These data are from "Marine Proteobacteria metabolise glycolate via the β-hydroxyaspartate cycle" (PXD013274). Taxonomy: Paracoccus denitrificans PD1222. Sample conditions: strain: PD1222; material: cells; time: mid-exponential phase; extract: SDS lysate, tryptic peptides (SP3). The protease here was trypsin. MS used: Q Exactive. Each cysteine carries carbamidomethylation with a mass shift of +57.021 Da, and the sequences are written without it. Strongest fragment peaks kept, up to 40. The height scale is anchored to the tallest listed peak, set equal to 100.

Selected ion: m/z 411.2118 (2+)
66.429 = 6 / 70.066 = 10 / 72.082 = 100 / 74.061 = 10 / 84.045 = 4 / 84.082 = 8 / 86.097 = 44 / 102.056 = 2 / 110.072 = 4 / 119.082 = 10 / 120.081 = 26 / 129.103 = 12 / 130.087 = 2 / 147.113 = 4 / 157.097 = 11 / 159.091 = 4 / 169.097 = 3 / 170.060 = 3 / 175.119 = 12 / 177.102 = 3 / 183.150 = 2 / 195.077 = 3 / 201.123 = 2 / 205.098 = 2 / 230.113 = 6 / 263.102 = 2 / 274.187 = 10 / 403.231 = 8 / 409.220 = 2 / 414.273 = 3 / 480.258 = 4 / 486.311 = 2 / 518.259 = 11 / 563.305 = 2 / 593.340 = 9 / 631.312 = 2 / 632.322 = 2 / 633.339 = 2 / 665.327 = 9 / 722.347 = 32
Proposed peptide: VGFDEVR
ID confidence: 99%
Runners-up: -
Formula: C36H56N10O12; Protein: DUF934 domain-containing protein (Pden_0657, A1AZS5); Position in protein: 86-92; Protein's organism: Paracoccus denitrificans
Fragment assignments:
72.082 Imm-V
84.045 Imm-E-H2O
102.056 Imm-E
120.081 Imm-F
129.103 a(2)
157.097 b(2)
175.119 y(1)
177.102 GF-CO internal
205.098 GF internal
263.102 FD internal
274.187 y(2)
403.231 y(3)
518.259 y(4)
665.327 y(5)
722.347 y(6)